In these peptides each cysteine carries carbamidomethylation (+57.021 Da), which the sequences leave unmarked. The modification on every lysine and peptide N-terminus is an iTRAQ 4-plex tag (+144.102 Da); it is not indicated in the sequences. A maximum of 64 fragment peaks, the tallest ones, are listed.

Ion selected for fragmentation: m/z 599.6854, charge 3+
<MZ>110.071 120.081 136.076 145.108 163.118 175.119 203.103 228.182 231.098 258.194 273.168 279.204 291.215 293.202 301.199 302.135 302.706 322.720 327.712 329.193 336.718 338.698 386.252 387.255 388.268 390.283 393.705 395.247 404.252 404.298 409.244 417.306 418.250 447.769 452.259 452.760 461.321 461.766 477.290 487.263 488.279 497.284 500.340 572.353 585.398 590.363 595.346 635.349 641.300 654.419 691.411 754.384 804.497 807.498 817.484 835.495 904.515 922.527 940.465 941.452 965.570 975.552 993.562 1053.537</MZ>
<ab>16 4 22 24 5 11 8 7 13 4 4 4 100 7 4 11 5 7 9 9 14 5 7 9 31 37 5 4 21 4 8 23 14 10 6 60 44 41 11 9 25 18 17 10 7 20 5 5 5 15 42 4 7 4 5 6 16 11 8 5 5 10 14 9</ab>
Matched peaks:
m/z 136.076: Y immonium
m/z 145.108: whole tag
m/z 203.103: int TE-CO
m/z 231.098: int TE
m/z 291.215: y1
m/z 293.202: b3++
m/z 302.135: int TEA
m/z 327.712: b4-H2O++
m/z 336.718: b4++
m/z 390.283: y2
m/z 409.244: b5-H2O++
m/z 417.306: b1
m/z 418.250: b5++
m/z 452.760: b6-H2O++
m/z 461.321: y3
m/z 461.766: b6++
m/z 488.279: b7-H2O++
m/z 497.284: b7++
m/z 572.353: y4-H2O
m/z 585.398: b3
m/z 590.363: y4
m/z 595.346: b9-H2O++
m/z 654.419: b4-H2O
m/z 691.411: y5
m/z 804.497: y6
m/z 807.498: a5
m/z 817.484: b5-H2O
m/z 835.495: b5
m/z 904.515: b6-H2O
m/z 922.527: b6
m/z 965.570: a7
m/z 975.552: b7-H2O
m/z 993.562: b7
Possible sequences:
#1 KPASYSAITEAVK	99%
Modified residues: only the fixed ones | Share of listed intensity explained: 72% | Protein match: Glyceraldehyde-3-phosphate dehydrogenase, testis-specific (Gapdhs, Q64467) | Location: 355-367 | Termini: one end was not made by the enzyme | Residues the ladder does not order: P2-A3

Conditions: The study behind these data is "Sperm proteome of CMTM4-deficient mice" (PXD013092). The origin of the sample is Mus musculus. Conditions of this sample: material: sperm; itraq mix: Cmtm4 knockout and wild type. Proteolytic enzyme: trypsin. Analysis was carried out on Q Exactive.